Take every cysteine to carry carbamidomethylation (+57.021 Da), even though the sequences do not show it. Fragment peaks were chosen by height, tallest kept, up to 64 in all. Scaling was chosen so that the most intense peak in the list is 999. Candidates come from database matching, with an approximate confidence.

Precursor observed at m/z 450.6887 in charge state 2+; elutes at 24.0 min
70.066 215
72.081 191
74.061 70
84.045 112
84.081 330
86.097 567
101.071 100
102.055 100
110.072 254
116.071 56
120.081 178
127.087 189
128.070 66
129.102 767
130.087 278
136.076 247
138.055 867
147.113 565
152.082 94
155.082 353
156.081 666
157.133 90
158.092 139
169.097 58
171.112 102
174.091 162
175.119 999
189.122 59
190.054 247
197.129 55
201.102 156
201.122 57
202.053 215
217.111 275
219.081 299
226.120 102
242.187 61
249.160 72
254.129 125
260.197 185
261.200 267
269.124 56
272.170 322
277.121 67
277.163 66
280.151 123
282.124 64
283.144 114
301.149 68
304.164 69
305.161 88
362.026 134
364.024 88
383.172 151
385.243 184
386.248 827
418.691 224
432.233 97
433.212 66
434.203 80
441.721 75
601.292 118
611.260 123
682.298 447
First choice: AM(ox)ACFER
How sure: probable
Modified residues: oxidation on M2
Chemical formula: C36H57N11O12S2
Calculated mass: 899.3630 Da
Mass error: -0.1 ppm
Explained intensity: 24%
Backbone bonds with an ion: 4 of 6
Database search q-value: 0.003
Organism: Mus musculus
Order taken from the database: A1-M2, C4-F5
Annotated peaks:
84.05  immonium E-H2O
102.06  immonium E
120.08  immonium F
155.08  b2-CH4SO
158.09  y1-NH3
175.12  y1
219.08  b2
226.12  b3-CH4SO
304.16  y2
418.69  precursor-CH4SO²⁺
434.20  y3-NH3
611.26  y4
682.30  y5

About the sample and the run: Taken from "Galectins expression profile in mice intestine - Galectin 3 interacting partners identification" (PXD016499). Biological source: Mus musculus. Conditions of this sample: strain: C57BL/6; material: jejunum enterocytes. The digestion used trypsin. For these spectra the fragmentation method was HCD.